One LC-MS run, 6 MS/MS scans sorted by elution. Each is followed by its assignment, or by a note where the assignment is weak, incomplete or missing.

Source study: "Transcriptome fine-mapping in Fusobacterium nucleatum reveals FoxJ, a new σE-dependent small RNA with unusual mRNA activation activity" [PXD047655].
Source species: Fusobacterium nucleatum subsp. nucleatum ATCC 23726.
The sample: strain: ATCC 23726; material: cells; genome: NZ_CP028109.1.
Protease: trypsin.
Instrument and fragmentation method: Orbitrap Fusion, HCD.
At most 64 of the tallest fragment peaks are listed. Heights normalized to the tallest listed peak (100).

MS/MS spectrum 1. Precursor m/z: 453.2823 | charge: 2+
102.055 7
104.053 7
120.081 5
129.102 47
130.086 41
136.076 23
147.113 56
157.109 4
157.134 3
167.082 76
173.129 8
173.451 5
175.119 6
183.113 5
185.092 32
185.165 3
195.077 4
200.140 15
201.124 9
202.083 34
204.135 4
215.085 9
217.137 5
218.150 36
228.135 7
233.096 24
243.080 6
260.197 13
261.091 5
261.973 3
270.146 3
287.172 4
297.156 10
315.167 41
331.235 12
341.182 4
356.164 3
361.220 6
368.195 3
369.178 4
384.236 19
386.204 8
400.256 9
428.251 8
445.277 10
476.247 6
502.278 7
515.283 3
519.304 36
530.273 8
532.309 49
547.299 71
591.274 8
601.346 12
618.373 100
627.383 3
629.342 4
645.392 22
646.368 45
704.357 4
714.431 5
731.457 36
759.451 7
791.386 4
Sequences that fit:
* RGLGYVLK	0.65
Assignments: a6 = 618.37, b5 = 547.30, y1 = 147.11, y1-H2O = 129.10, b6 = 646.37, y1-NH3 = 130.09, a5 = 519.30, a7 = 731.46, imm(Y) = 136.08, b4 = 384.24, y2 = 260.20, b5-NH3 = 530.27, int. GLG = 228.14, b7 = 759.45, b6-NH3 = 629.34

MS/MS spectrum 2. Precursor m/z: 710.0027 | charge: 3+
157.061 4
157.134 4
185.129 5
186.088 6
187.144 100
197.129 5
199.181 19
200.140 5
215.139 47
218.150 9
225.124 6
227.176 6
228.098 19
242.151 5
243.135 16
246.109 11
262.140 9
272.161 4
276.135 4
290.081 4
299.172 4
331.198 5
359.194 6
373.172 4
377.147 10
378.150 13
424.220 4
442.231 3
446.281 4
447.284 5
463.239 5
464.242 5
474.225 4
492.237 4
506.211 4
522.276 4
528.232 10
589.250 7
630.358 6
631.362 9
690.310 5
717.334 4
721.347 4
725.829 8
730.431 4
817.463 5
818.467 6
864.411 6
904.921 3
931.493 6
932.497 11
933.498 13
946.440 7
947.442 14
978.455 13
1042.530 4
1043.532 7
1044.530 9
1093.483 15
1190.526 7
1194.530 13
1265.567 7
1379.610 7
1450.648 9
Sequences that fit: unassigned

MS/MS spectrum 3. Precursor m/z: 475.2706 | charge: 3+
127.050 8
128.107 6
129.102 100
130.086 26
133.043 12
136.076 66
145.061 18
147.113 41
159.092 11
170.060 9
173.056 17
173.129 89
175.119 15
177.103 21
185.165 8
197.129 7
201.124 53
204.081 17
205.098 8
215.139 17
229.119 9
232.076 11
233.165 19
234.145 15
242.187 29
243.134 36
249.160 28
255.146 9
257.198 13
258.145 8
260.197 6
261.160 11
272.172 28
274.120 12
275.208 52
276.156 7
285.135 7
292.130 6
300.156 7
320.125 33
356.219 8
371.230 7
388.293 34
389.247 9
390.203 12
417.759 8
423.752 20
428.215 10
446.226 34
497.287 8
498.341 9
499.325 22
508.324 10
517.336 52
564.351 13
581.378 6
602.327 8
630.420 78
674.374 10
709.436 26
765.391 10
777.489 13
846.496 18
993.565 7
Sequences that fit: not identified

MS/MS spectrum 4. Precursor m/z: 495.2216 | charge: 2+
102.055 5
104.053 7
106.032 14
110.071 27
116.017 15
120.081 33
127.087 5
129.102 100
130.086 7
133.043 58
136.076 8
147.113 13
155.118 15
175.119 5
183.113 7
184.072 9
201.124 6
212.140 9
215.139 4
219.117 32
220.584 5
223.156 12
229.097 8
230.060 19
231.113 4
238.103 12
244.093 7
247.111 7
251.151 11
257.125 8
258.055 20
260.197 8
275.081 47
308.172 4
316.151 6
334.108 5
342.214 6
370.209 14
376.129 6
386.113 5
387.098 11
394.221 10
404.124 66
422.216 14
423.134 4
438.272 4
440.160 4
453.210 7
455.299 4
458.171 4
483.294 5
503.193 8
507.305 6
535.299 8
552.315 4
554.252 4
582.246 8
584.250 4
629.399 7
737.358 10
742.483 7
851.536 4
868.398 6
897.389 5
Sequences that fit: not identified

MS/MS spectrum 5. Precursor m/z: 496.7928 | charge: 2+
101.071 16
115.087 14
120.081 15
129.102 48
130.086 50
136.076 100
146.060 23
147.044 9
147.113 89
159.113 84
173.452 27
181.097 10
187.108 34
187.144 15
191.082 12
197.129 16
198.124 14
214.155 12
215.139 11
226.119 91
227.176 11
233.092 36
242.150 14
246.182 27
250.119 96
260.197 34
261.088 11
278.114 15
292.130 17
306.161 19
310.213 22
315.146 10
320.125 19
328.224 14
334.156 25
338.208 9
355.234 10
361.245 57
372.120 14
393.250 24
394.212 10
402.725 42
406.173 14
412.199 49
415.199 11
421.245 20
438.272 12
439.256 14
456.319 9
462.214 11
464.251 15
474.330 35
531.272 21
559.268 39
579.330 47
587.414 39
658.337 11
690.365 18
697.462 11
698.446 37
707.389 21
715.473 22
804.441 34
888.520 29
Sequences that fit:
* NYQLLTLK	0.90
Assignments: imm(Y) = 136.08, a2 = 250.12, y1 = 147.11, y3 = 361.25, y1-NH3 = 130.09, y1-H2O = 129.10, y5 = 587.41, y6-NH3 = 698.45, y4 = 474.33, y2 = 260.20, int. LLT-H2O = 310.21, y6 = 715.47, imm(Q) = 101.07, b2 = 278.11, int. LLT = 328.22, b3 = 406.17, y6-H2O = 697.46, b2-NH3 = 261.09, int. QLL = 355.23, y4-H2O = 456.32
Another precursor seems to contribute: VSPQWFVK (2+), giving b2 = 187.11, y2 = 246.18, y3 = 393.25, y4 = 579.33, y5 = 707.39, y6 = 804.44

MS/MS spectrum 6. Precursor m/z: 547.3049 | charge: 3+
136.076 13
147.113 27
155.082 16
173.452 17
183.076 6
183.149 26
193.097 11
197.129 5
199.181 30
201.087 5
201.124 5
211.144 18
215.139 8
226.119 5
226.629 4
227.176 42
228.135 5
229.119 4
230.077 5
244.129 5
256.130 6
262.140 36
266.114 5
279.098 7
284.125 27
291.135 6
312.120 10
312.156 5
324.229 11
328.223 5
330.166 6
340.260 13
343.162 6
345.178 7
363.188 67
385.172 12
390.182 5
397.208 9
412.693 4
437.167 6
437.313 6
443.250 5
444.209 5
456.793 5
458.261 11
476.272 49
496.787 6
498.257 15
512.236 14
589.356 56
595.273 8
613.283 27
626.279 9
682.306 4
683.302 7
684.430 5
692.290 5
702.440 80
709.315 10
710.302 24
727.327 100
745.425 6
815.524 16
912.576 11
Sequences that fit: unknown